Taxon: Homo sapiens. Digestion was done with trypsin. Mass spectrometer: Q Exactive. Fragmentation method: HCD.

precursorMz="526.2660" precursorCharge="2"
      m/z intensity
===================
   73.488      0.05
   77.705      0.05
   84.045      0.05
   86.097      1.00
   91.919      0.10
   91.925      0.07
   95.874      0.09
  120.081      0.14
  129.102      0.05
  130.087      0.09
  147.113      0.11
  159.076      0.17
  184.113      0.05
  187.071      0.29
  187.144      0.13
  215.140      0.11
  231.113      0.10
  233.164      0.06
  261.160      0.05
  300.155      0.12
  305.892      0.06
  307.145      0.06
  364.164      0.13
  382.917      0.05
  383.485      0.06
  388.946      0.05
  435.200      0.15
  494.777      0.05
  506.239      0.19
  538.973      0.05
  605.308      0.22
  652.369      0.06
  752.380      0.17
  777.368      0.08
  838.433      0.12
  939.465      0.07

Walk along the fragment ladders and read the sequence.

For precursor m/z 526.2660 and charge 2+: neutral mass 1050.517 Da.

Stepping through the y ions from the C-terminus, beginning from water plus a proton (19.018):
y1 147.113: +128.095 = K
y2 307.145: +160.032 = C(+57.02)
y3 364.164: +57.019 = G
y4 435.200: +71.036 = A
y5 506.239: +71.039 = A
y6 605.308: +99.069 = V
y7 752.380: +147.072 = F
Last y ion to whole peptide (MH+): 299.14 = a gap that may be L/I + W (this step gives no order)

b fragments, read from the N-terminus, starting with one proton (1.007):
b 187.071: +186.064 = a gap that may be W, or A + D, or E + G (this step gives no order)
b 300.155: +113.084 = L/I

So far the sequence reads {186.064}LFVAAGC[Carbamidomethyl]K, with masses in place of the unread parts. L = Leu or Ile.

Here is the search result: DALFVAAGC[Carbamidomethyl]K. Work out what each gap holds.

186.064 = DA (calculated 186.064)
The peptide's calculated mass is 1050.517 Da.

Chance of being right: 99%
Explained peaks:
86.097 → immonium L/I
187.071 → b2
605.308 → y6
506.239 → y5
752.380 → y7
159.076 → a2
435.200 → y4
120.081 → immonium F
364.164 → y3
300.155 → b3
147.113 → y1
130.087 → y1-NH3
307.145 → y2
233.164 → internal LF-CO
261.160 → internal LF
129.102 → y1-H2O